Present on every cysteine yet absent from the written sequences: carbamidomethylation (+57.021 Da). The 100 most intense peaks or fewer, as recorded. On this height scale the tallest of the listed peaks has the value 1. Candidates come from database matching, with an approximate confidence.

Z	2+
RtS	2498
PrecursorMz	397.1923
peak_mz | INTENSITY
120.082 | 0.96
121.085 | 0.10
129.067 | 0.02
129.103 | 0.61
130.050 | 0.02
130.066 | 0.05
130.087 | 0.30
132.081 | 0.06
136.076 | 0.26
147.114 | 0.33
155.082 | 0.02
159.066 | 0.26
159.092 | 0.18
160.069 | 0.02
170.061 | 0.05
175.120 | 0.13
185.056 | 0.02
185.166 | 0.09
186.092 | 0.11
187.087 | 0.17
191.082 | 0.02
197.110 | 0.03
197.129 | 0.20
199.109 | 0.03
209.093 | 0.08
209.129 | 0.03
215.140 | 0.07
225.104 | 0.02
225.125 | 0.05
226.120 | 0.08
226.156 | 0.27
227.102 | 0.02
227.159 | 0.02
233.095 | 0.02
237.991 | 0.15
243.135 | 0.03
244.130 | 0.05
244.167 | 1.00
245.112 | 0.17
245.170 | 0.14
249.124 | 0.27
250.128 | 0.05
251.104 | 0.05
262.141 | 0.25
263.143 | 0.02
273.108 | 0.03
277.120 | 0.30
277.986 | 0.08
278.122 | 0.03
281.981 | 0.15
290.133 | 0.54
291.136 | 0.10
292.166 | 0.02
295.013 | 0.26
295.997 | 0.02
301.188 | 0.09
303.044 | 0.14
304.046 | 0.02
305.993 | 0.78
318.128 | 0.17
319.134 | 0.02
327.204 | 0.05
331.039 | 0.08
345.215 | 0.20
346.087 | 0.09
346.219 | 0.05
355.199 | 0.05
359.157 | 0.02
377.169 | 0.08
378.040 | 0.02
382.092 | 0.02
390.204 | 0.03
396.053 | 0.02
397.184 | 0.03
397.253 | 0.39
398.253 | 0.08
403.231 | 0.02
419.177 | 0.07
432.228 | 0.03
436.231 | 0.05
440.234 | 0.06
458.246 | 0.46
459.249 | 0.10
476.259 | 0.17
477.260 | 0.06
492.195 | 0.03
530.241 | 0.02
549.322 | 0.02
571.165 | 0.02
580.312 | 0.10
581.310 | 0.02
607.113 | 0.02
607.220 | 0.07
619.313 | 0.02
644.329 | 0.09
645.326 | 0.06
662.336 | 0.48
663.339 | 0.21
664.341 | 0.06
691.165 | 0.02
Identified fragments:
147.114: y1 +K
244.167: y2 +P
345.215: y3 +T
476.259: y4 +M
662.336: y5 +W
318.128: b2 +MW
129.103: y1-H2O
130.087: y1-NH3
226.156: y2-H2O
327.204: y3-H2O
458.246: y4-H2O
644.329: y5-H2O
290.133: a2
419.177: int. WMT
159.092: W immonium
227.159: y2-H2O+i
245.170: y2+i
291.136: a2+i
319.134: b2+i
346.219: y3+i
459.249: y4-H2O+i
477.260: y4+i
663.339: y5+i
664.341: y5+2i
Best hit: MWMTPK [0.98]
Formula: C36H56N8O8S2
Calculated mass: 792.3663 Da
Error: +4.8 ppm
Protein: EPM2A-interacting protein 1 (EPM2AIP1, Q7L775)
Location: 1-6
Neutral mass: 792.370 Da
Order taken from the database: none

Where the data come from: Organism of origin: Homo sapiens. Proteolysis: trypsin. For these spectra the fragmentation method was HCD.